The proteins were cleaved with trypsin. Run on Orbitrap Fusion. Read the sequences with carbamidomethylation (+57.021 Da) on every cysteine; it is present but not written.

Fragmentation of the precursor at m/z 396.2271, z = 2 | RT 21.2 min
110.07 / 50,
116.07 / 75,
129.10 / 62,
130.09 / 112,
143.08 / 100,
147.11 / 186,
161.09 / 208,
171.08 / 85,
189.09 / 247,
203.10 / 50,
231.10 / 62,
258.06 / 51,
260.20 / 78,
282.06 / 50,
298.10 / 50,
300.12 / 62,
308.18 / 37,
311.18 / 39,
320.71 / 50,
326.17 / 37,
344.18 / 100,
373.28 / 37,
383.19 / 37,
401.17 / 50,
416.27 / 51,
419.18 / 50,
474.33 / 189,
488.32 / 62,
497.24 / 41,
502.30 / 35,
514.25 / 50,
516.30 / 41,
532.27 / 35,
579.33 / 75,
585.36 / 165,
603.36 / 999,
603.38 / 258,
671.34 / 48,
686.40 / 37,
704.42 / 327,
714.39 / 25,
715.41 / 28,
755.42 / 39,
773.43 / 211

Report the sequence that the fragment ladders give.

The precursor, m/z 396.2271 with charge state 2+, has neutral mass 790.440 Da.

y series, read from the C-terminus, starting from water plus a proton (19.018):
y1 147.11: +128.09 = K
y2 260.20: +113.09 = L/I
y3 373.28: +113.08 = L/I
y4 474.33: +101.05 = T
y5 603.36: +129.03 = E
y6 704.42: +101.06 = T
Remainder from the last y ion to MH+: 87.03 = S

b series, read from the N-terminus, beginning at a proton (1.007):
b2 189.09: +188.08 = perhaps S + T (order unknown)
b4 419.18: +230.09 = perhaps E + T, or M + V (order unknown)
b5 532.27: +113.09 = L/I
The last b ion falls 241.17 short of MH+ minus water, which corresponds to perhaps K + L/I (order unknown)

Spectrum assigned to STETLLK (calc. 790.444 Da). The steps do not tell L from I, so the letters chosen there are not shown by the ladders.

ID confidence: 99%
Peaks accounted for: 147.11 (y1), 260.20 (y2), 373.28 (y3), 474.33 (y4), 603.36 (y5), 704.42 (y6), 189.09 (b2), 419.18 (b4), 532.27 (b5), 129.10 (y1-H2O), 130.09 (y1-NH3), 585.36 (y5-H2O), 686.40 (y6-H2O), 171.08 (b2-H2O), 300.12 (b3-H2O), 401.17 (b4-H2O), 514.25 (b5-H2O), 161.09 (a2), 344.18 (internal ETL)